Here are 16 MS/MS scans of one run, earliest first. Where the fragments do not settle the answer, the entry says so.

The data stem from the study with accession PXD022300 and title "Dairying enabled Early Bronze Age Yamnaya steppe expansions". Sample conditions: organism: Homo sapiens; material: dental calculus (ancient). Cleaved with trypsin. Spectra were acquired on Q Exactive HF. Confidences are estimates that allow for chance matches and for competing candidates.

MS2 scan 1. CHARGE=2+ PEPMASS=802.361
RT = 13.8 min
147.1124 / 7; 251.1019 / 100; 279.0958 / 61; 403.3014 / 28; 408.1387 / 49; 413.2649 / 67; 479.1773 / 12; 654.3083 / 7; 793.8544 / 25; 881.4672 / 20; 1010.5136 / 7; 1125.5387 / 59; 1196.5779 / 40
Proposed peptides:
1) EYDAN[Deamidated]EAEYDKKK, probability 0.90
Explained intensity: 79%
Peaks accounted for: YD-CO internal 251.1019 | YD internal 279.0958 | y9 1125.5387 | b3 408.1387 | y10 1196.5779 | y3 403.3014 | y7 881.4672 | b4 479.1773 | y8 1010.5136 | y1 147.1124

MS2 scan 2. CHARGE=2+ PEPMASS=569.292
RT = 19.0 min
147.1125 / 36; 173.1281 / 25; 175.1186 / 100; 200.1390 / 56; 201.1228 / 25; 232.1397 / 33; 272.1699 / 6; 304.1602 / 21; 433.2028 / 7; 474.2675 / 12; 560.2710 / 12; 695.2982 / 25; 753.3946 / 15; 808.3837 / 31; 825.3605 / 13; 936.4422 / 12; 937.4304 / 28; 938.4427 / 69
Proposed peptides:
1) AKQIFDEER via the M+2 peak, probability 0.99
Explained intensity: 48%
Peaks accounted for: y1 175.1186 | b2 200.1390 | y6 808.3837 | y5 695.2982 | y2 304.1602 | y7 936.4422 | y3 433.2028

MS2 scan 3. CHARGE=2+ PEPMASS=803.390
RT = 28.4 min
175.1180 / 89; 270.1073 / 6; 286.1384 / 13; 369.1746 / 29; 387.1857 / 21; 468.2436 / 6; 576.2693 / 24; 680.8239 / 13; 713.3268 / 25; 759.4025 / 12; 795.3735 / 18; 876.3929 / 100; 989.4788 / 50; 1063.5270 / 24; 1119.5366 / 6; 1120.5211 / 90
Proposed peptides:
1) VGETVMIYHSQAN[Deamidated]R, probability 0.90
2) VGETVMIYHSQ[Deamidated]ANR, probability 0.05
Explained intensity: 85%
Peaks accounted for under the best match: y7 876.3929 | y9 1120.5211 | y1 175.1180 | y8 989.4788 | b4-H2O 369.1746 | y6 713.3268 | y5 576.2693 | b4 387.1857 | b3 286.1384 | b5-H2O 468.2436

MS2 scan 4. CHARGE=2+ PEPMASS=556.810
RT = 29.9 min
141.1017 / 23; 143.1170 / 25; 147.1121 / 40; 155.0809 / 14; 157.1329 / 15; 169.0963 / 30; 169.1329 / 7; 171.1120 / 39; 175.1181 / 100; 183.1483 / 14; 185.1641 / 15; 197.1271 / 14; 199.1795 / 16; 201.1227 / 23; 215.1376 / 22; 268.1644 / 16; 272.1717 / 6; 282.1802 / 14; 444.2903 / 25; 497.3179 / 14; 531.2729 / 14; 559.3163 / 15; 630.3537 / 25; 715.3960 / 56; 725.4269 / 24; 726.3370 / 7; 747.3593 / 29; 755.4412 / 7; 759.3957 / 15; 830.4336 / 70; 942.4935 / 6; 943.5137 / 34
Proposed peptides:
1) APIAEADGVIR via the M+1 peak, probability 0.99
Explained intensity: 45% | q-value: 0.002
Peaks accounted for: y1 175.1181 | y8 830.4336 | y9 943.5137 | b2 169.0963 | y6 630.3537 | y4 444.2903 | a2 141.1017 | y5 559.3163 | y7 759.3957 | b3 282.1802

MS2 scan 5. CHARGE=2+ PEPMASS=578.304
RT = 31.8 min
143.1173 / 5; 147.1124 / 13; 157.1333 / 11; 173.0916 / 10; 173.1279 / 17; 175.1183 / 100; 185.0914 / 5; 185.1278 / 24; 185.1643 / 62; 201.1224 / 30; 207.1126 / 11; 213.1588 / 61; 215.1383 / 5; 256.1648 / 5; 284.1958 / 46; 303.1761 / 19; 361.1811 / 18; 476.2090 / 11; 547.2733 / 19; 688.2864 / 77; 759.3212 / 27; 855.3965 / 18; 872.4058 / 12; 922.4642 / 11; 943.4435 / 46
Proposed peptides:
1) VLALAPDN[Deamidated]GER, probability 0.99
Explained intensity: 75% | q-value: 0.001
Peaks accounted for: y1 175.1183 | y6 688.2864 | a2 185.1643 | b2 213.1588 | b3 284.1958 | y9 943.4435 | y7 759.3212 | LA internal 185.1278 | y3 361.1811 | y8 872.4058 | LA-CO internal 157.1333 | y4 476.2090 | ALA internal 256.1648

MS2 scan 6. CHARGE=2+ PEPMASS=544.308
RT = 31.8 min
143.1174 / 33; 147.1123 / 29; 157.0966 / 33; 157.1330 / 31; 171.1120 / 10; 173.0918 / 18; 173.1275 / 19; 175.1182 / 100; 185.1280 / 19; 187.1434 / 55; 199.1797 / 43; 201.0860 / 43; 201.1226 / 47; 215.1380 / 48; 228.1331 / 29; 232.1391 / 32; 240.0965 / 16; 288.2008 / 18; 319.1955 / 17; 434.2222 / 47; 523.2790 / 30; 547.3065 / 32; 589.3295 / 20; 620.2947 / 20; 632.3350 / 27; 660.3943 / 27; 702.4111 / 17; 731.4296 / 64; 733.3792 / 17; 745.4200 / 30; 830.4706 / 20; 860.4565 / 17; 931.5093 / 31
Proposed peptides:
1) GVAEAIIN[Deamidated]ATK, probability 0.99
Explained intensity: 34% | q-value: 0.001
Peaks accounted for: y7 731.4296 | y4 434.2222 | b2 157.0966 | y5 547.3065 | y9 931.5093 | b6-H2O 523.2790 | y1 147.1123 | b3 228.1331 | y6 660.3943 | y8 860.4565 | y3 319.1955

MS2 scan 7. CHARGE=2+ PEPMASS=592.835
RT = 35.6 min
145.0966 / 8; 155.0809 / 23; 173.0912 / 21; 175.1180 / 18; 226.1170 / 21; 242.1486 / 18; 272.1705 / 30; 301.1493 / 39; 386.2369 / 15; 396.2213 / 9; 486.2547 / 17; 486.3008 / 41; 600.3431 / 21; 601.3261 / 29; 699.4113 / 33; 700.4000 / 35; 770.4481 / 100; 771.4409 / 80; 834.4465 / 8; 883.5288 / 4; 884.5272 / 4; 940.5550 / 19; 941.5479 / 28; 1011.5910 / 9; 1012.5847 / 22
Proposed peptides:
1) ATAGIAVN[Deamidated]TIPR, probability 0.75
2) ATAGIAVNTIPR via the M+1 peak, probability 0.15
Peaks accounted for under the best match: y7 771.4409 | y4 486.3008 | b4 301.1493 | y6 700.4000 | y2 272.1705 | y5 601.3261 | y9 941.5479 | b2-H2O 155.0809 | y10 1012.5847 | b3-H2O 226.1170 | b2 173.0912 | y1 175.1180 | AGI internal 242.1486 | b5-H2O 396.2213 | a2 145.0966 | y8 884.5272

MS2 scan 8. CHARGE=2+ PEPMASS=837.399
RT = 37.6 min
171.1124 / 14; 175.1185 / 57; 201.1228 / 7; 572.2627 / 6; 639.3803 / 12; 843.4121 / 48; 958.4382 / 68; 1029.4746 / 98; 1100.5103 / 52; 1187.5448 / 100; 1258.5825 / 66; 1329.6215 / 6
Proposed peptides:
1) GLSSAASAAN[Deamidated]ATVEHMR, probability 0.99
Explained intensity: 98% | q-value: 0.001
Peaks accounted for: y11 1187.5448 | y9 1029.4746 | y8 958.4382 | y12 1258.5825 | y1 175.1185 | y10 1100.5103 | y7 843.4121 | b2 171.1124 | LS internal 201.1228 | y4 572.2627 | y13 1329.6215

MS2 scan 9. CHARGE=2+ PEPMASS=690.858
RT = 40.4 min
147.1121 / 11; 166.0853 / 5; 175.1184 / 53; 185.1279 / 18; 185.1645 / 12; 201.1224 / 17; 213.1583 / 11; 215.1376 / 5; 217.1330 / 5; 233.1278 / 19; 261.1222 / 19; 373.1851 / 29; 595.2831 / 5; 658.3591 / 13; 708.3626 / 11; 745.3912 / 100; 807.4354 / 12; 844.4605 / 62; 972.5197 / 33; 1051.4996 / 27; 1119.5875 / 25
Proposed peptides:
1) YPFQVSGGQLQR via the M+1 peak, probability 0.99
Explained intensity: 72% | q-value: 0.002
Peaks accounted for: y7 745.3912 | y8 844.4605 | y1 175.1184 | y9 972.5197 | PFQ internal 373.1851 | y10 1119.5875 | b2 261.1222 | a2 233.1278 | y6 658.3591

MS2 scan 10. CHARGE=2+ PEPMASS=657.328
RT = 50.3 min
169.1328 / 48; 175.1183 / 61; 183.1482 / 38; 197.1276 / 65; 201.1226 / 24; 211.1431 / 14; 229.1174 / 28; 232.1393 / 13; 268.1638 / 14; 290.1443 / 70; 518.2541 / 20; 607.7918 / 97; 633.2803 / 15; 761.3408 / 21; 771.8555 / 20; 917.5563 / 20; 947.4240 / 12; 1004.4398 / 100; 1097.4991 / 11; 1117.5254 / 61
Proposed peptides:
1) VPLGWQN[Deamidated]LDDR, probability 0.98
Explained intensity: 91% | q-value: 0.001
Peaks accounted for: y8 1004.4398 | y10++ 607.7918 | y2 290.1443 | b2 197.1276 | y1 175.1183 | y9 1117.5254 | a2 169.1328 | PL-CO internal 183.1482 | N[Deamidated]L internal 229.1174 | N[Deamidated]L-CO internal 201.1226 | y6 761.3408 | y4 518.2541 | y5 633.2803 | PLG internal 268.1638 | PL internal 211.1431 | y7 947.4240

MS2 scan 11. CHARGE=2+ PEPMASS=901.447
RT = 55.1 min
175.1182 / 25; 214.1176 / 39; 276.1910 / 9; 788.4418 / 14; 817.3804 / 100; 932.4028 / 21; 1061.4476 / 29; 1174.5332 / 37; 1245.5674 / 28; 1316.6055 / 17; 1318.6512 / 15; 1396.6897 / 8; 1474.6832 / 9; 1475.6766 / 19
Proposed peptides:
1) VNLGTAALEDPEWTER via the M+1 peak, probability 0.99
Explained intensity: 88% | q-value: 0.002
Peaks accounted for: y6 817.3804 | b2 214.1176 | y9 1174.5332 | y8 1061.4476 | y10 1245.5674 | y1 175.1182 | y7 932.4028 | y13 13C 1475.6766 | y11 1316.6055 | y13 1474.6832

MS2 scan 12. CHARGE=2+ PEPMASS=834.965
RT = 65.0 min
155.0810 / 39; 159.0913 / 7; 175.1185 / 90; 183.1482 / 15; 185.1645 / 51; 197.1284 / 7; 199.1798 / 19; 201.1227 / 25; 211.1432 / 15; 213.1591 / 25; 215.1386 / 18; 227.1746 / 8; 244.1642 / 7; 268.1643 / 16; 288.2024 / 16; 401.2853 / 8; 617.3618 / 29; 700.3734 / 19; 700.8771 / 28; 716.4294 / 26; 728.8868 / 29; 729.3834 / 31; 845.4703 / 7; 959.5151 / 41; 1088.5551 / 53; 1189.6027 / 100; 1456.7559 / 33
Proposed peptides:
1) LVGPLTQ[Deamidated]NEVSELIR, probability 0.98
Explained intensity: 95% | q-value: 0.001
Peaks accounted for: y10 1189.6027 | y1 175.1185 | y9 1088.5551 | a2 185.1645 | y8 959.5151 | GP internal 155.0810 | y13 1456.7559 | y13++ 13C 729.3834 | y13++ 728.8868 | y5 617.3618 | y12++ 13C 700.8771 | y6 716.4294 | b2 213.1591 | LI-CO internal 199.1798 | y12++ 700.3734 | LT internal 215.1386 | y2 288.2024 | GPL internal 268.1643 | PL-CO internal 183.1482 | PL internal 211.1432 | y3 401.2853 | LI internal 227.1746 | LT-H2O internal 197.1284 | y7 845.4703

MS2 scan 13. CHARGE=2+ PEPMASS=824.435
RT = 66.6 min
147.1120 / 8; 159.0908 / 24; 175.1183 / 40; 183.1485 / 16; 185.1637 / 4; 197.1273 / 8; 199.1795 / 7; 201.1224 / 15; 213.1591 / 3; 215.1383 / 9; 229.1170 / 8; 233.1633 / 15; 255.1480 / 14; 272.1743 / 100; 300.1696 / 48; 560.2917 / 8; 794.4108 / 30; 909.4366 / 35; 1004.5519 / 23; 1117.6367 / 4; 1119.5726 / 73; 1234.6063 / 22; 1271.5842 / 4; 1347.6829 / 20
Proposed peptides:
1) WIIDPIDGTANYLR via the M+1 peak, probability 0.90
Explained intensity: 79% | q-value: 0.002
Peaks accounted for: a2 272.1743 | y10 1119.5726 | b2 300.1696 | y1 175.1183 | y8 909.4366 | y7 794.4108 | Imm-W 159.0908 | y11 1234.6063 | y12 1347.6829 | ID-CO internal 201.1224 | ID internal 229.1170 | y10++ 560.2917

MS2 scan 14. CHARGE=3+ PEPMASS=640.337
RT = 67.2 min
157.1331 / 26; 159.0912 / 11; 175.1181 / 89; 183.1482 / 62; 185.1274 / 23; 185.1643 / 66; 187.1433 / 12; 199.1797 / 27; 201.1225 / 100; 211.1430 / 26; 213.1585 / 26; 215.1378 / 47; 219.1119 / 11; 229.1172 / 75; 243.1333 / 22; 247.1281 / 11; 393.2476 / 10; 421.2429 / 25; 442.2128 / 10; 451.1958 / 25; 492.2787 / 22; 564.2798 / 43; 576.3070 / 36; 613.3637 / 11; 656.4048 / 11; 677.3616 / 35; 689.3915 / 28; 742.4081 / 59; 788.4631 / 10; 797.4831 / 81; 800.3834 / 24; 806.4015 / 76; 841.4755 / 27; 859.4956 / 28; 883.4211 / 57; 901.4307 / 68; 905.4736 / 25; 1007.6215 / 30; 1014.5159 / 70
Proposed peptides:
1) RTAGLTGEN[Deamidated]LVELLEM[Oxidation]R, probability 0.90
Explained intensity: 41%
Peaks accounted for: y1 175.1181 | y6 806.4015 | b10 1014.5159 | b9 901.4307 | y6-CH4SO 742.4081 | b9-H2O 883.4211 | y4 564.2798 | y5 677.3616 | y7-CH4SO 841.4755 | y7 905.4736 | y3 451.1958 | y5-CH4SO 613.3637 | b9-H2O++ 442.2128

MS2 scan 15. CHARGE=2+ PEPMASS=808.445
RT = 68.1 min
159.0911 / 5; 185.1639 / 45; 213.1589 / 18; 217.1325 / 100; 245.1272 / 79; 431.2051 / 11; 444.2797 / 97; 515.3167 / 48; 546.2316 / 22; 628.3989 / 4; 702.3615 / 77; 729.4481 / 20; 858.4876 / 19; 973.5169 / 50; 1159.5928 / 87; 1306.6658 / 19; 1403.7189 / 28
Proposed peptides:
1) VLPFWN[Deamidated]ESIAPTIK, probability 0.90
Explained intensity: 80% | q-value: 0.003
Peaks accounted for: PF-CO internal 217.1325 | y10 1159.5928 | PF internal 245.1272 | y12++ 702.3615 | y9 973.5169 | a2 185.1639 | y12 1403.7189 | PFWN[Deamidated] internal 546.2316 | y7 729.4481 | y11 1306.6658 | y8 858.4876 | b2 213.1589 | PFW internal 431.2051 | Imm-W 159.0911

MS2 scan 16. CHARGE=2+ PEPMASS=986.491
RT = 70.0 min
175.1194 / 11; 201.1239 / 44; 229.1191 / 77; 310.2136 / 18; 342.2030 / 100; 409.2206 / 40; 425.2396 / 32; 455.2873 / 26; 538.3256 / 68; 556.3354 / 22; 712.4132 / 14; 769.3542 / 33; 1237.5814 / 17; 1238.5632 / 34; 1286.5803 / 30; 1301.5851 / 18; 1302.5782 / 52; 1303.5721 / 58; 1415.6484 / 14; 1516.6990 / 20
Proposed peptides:
1) LDLLTTHPKDEGEAEFR via the M+1 peak, probability 0.85
Explained intensity: 52% | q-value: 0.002
Peaks accounted for: b3 342.2030 | b2 229.1191 | b5-H2O 538.3256 | a2 201.1239 | b4 455.2873 | b5 556.3354 | y13 1516.6990 | y12 1415.6484 | y1 175.1194